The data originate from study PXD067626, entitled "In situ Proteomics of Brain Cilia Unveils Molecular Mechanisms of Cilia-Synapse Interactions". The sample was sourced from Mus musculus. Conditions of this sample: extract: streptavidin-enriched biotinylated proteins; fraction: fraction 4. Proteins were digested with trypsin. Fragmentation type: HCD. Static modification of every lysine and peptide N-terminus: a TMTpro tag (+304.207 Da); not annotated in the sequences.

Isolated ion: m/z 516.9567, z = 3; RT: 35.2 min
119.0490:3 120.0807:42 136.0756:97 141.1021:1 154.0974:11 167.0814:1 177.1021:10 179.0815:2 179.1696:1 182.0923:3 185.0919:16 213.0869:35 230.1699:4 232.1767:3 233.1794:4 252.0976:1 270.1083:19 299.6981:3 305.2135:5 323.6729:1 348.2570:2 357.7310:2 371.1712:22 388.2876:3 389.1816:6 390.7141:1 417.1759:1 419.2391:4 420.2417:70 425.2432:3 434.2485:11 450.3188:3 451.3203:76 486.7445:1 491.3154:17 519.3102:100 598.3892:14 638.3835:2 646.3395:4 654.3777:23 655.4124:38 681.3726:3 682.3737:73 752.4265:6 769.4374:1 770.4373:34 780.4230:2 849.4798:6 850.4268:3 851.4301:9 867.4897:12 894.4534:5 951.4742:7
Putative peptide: DVYPDGFK
How sure: near certain
Modifications: only the fixed ones
Elemental formula: C60[13C]14H111N11[15N]4O20
Monoisotopic mass: 1547.8481 Da
Mass error: +0.1 ppm
Intensity explained: 86%
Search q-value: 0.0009
From protein: Propionyl-CoA carboxylase alpha chain, mitochondrial (Pcca, Q91ZA3)
Residues: 502-509
Measured neutral mass: 1547.848 Da
Interpreted peaks:
- b2, 519.3102
- imm. Y, 136.0756
- y1, 451.3203
- b3, 682.3737
- b1, 420.2417
- imm. F, 120.0807
- y3, 655.4124
- int PD, 213.0869
- y4, 770.4373
- a3, 654.3777
- int PDG, 270.1083
- a2, 491.3154
- int PD-CO, 185.0919
- y2, 598.3892
- y5, 867.4897
- y5++, 434.2485
- b6, 951.4742
- y4-H2O, 752.4265
- y5-H2O, 849.4798
- intact tag, 305.2135
- b5, 894.4534
- y5-H2O++, 425.2432
- y2++, 299.6981
- y3-NH3, 638.3835
- int PDGF, 417.1759